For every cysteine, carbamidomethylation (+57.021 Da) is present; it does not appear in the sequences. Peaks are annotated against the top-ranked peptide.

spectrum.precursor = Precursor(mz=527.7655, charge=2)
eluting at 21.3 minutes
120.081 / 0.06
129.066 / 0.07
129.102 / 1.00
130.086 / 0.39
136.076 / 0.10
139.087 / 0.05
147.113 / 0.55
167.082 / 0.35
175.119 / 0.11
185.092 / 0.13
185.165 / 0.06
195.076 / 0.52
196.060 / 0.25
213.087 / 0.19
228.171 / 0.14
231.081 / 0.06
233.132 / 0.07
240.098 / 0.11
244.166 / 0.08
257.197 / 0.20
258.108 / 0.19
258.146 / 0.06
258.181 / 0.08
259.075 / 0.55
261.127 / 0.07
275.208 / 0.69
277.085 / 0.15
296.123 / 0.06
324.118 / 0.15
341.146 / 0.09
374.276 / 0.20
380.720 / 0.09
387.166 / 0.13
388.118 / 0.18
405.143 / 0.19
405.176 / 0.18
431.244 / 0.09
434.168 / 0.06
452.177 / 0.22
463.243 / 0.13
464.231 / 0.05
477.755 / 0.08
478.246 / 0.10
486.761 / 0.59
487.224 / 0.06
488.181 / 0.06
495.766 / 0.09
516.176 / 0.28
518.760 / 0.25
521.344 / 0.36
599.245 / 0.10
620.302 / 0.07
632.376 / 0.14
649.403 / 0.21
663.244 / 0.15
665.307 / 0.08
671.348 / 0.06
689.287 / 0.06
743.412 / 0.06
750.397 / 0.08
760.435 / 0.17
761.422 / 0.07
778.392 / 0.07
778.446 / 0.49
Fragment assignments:
- 147.11: y1 +K
- 275.21: y2 +K
- 374.28: y3 +V
- 521.34: y4 +F
- 649.40: y5 +Q
- 778.45: y6 +E
- 463.24: y7(2+) +M[Oxidation]
- 277.09: b2 +EM[Oxidation]
- 129.10: y1-H2O
- 130.09: y1-NH3
- 257.20: y2-H2O
- 258.18: y2-NH3
- 632.38: y5-NH3
- 760.44: y6-H2O
- 761.42: y6-NH3
- 380.72: y6-H2O(2+)
- 431.24: y7-CH4SO(2+)
- 213.09: b2-CH4SO
- 259.08: b2-H2O
- 388.12: b3-H2O
- 516.18: b4-H2O
- 663.24: b5-H2O
- 495.77: parent-CH4SO(2+)
- 518.76: parent-H2O(2+)
- 228.17: int VK
- 240.10: int EQ-H2O
- 258.11: int EQ
- 387.17: int EQF-H2O
- 405.14: int M[Oxidation]EQ
- 405.18: int EQF
- 120.08: Imm-F
Top hit: EM[Oxidation]EQFVKK [0.99]
PTMs: oxidation on M2; Elemental formula: C46H75N11O15S; Mass error: -0.0 ppm; Intensity explained: 65%; Backbone bonds with an ion: 7 of 7; Protein: Testin (TES, Q9UGI8); Residues: 174-181

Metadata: The analysed material came from Homo sapiens. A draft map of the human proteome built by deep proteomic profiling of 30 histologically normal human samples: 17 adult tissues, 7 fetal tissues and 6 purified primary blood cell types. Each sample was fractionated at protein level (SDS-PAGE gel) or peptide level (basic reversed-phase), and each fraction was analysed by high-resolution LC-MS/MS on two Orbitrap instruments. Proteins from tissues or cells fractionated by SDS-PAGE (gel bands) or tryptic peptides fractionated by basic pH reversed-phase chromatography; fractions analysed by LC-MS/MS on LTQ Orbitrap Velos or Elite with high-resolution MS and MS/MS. Conditions of this sample: clinical group: histologically normal; time: fetal; material: gut; extract: basic reversed-phase peptide fractionation; method: basic reversed-phase fractionation, LTQ Orbitrap Elite; fraction: 17. enzyme=trypsin. Fragmentation: HCD.